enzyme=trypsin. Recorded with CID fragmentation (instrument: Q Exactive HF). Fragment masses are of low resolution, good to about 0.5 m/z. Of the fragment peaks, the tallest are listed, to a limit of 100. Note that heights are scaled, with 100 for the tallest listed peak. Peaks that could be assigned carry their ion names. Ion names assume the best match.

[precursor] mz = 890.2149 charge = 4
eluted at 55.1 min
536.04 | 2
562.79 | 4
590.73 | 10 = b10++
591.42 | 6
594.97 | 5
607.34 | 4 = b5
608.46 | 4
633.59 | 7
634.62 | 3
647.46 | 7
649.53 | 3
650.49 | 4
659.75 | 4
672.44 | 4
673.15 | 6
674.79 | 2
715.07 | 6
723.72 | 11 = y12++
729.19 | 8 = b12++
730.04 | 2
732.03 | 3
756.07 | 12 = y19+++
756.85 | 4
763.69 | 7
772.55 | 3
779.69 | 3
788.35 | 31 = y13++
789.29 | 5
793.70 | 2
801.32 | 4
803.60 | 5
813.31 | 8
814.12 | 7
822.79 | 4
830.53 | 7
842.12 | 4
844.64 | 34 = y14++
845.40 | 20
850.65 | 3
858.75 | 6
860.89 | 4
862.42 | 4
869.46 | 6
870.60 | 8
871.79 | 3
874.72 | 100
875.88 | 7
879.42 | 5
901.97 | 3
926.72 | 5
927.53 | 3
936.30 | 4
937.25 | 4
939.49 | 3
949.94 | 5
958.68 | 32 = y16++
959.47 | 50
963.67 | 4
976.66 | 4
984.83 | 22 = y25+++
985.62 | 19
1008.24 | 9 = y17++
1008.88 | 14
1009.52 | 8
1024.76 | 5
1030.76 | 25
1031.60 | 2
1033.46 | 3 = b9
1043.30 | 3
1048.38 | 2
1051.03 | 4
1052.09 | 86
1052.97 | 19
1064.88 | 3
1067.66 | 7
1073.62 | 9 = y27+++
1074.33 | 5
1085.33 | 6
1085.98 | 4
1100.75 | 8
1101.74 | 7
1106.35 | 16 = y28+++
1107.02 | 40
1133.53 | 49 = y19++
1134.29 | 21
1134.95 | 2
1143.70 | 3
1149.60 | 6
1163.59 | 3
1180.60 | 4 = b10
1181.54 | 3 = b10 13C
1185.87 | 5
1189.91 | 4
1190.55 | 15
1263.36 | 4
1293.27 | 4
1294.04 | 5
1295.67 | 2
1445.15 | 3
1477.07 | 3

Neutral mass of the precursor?
In daltons, 3556.830, from (m/z − 1.00728) × 4.

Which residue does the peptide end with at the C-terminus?
Arginine, i.e. R.

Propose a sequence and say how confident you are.
IQVEHPVTEM(+15.99)IYSVDLIEEQIRVAM(+15.99)GEKLR - 0.99